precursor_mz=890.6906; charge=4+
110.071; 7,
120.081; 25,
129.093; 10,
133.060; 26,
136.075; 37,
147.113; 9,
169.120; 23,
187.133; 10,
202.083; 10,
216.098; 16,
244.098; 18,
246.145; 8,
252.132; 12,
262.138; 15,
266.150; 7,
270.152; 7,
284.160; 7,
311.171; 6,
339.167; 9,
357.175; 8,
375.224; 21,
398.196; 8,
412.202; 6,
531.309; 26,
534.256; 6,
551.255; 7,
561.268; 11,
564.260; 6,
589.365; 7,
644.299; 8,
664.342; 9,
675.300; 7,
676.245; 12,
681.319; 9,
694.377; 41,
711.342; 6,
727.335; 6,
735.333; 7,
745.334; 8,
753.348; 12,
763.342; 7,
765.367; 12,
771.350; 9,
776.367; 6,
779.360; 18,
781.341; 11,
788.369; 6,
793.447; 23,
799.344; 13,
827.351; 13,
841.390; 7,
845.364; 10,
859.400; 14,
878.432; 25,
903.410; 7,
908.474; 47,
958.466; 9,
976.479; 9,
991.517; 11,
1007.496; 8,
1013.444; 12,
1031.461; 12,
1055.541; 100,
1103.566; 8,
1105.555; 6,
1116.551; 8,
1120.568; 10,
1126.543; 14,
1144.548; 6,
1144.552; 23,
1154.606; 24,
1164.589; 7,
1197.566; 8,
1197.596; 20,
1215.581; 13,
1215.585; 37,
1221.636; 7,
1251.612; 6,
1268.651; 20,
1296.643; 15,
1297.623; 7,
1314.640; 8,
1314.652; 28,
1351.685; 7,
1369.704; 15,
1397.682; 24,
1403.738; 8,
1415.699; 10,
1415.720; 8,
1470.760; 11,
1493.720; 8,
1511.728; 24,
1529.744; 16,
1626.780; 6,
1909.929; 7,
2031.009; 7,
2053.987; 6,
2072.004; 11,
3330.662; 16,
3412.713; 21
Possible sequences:
#1 ENLFFN[+0.9840]HQLAVTNPVSNYTTNVFDVYGVIDK: 0.90
Theoretical neutral mass: 3558.7307 Da
Mass error: +0.7 ppm
Matched intensity: 57%
Cleavages seen: 21 of 30
Neutral mass: 3558.733 Da
Peak assignments:
  147.113 y1
  262.138 y2
  375.224 y3
  531.309 y5
  694.377 y6
  793.447 y7
  908.474 y8
  1055.541 y9
  1154.606 y10
  1268.651 y11
  1369.704 y12
  1470.760 y13
  2031.009 y18
  357.175 b3
  903.410 b7
  1031.461 b8
  1144.548 b9
  1215.581 b10
  1314.652 b11
  1415.699 b12
  1529.744 b13
  765.367 b13++
  1626.780 b14
  1251.612 y11-NH3
  1351.685 y12-H2O
  958.466 y17-H2O++
  1007.496 y18-NH3++
  1164.589 y21-NH3++
  3412.713 y30-H2O
  339.167 b3-H2O
  1013.444 b8-H2O
  1126.543 b9-H2O
  564.260 b9-NH3++
  1197.566 b10-H2O
  1296.643 b11-H2O
  1297.623 b11-NH3
  1511.728 b13-H2O
  1909.929 b17-NH3
  2072.004 b18-H2O
  216.098 a2
  1116.551 a9
  202.083 int SN
  266.150 int PVS-H2O
  284.160 int PVS
  311.171 int NPV
  561.268 int PVSNY
  110.071 immonium H
  120.081 immonium F
  136.075 immonium Y

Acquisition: The digesting enzyme was trypsin.